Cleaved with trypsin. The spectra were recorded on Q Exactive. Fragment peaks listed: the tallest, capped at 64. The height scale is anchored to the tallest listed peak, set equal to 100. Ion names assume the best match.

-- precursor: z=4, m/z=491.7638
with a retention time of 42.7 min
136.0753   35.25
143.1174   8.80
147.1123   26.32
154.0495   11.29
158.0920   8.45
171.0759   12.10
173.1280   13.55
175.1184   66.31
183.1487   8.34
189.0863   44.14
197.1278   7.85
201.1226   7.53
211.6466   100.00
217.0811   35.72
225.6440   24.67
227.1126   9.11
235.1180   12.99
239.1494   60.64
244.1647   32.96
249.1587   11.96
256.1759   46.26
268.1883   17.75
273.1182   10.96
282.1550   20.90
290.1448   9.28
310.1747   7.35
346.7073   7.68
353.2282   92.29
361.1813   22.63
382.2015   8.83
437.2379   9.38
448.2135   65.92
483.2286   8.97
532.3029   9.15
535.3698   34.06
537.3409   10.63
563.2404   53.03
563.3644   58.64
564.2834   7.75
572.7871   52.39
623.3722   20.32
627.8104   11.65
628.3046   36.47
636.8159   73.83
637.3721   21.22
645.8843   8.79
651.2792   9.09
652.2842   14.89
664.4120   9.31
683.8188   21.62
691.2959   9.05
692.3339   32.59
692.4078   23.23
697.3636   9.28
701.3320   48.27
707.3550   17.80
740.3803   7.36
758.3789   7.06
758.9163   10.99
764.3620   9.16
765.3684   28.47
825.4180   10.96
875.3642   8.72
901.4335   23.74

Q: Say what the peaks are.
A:
175.1184  y1 +R
290.1448  y2 +D
361.1813  y3 +A
448.2135  y4 +S
563.2404  y5 +D
691.2959  y6 +Q
901.4335  y8 +PL
572.7871  y10++ +SR
636.8159  y11++ +Q
701.3320  y12++ +E
256.1759  b2 +VR
353.2282  b3 +P
225.6440  b4++ +P
563.3644  b5 +L
692.4078  b6 +E
346.7073  b6++
532.3029  b9++ +QSR
637.3721  b11++ +PL
758.9163  b13++ +QD
158.0920  y1-NH3
273.1182  y2-NH3
627.8104  y11-H2O++
628.3046  y11-NH3++
692.3339  y12-H2O++
239.1494  b2-NH3
535.3698  a5
664.4120  a6
437.2379  internal-PPLE

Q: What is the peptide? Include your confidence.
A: VRPPLEQSRPLQDSADR - 0.99

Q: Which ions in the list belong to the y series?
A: y1, y2, y3, y4, y5, y6, y8, y10, y11 and y12.

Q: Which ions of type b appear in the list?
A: b2, b3, b4, b5, b6, b9, b11 and b13.

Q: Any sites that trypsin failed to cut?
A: No, none.

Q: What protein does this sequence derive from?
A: Periplakin (PPL, A0A671V0I1), residues 529 to 545.